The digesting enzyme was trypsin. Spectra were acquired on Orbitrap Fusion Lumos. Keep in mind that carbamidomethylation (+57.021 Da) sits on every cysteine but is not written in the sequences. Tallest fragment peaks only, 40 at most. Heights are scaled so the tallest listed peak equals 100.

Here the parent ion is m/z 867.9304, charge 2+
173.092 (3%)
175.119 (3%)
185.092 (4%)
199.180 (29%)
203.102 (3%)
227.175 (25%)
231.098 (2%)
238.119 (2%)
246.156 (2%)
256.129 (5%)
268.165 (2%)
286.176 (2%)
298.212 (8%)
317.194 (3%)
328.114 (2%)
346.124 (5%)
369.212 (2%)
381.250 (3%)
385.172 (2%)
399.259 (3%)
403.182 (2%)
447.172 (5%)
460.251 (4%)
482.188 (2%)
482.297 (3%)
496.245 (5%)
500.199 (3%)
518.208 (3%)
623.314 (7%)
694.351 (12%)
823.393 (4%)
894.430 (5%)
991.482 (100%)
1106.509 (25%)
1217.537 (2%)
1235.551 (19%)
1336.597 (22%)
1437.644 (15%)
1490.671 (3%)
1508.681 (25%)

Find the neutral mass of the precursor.
1733.846 Da. Working: subtract the proton mass 1.00728 from the m/z, then multiply by 2.

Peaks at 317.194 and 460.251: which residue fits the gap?
The residue matching the gap of 143.057 is glutamate (E) with methylation, residue mass 143.058.

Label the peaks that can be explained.
173.092 (int(AT)), 175.119 (y1), 185.092 (int(TT-H2O)), 199.180 (a2), 203.102 (int(TT)), 227.175 (b2), 231.098 (int(TE)), 246.156 (y2), 268.165 (int(IAT-H2O)), 286.176 (int(IAT)), 298.212 (b3), 317.194 (y3), 328.114 (int(TED-H2O)), 346.124 (int(TED)), 381.250 (b4-H2O), 399.259 (b4), 403.182 (int(ATTE)), 447.172 (int(TTED)), 460.251 (y4), 482.297 (b5-H2O), 496.245 (y9²⁺), 623.314 (y5), 694.351 (y6), 823.393 (y7), 894.430 (y8), 991.482 (y9), 1106.509 (y10), 1217.537 (y11-H2O), 1235.551 (y11), 1336.597 (y12), 1437.644 (y13), 1490.671 (y14-H2O), 1508.681 (y14)

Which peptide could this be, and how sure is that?
IIATTEDPAEAYE(me)AAR
Probability: 0.90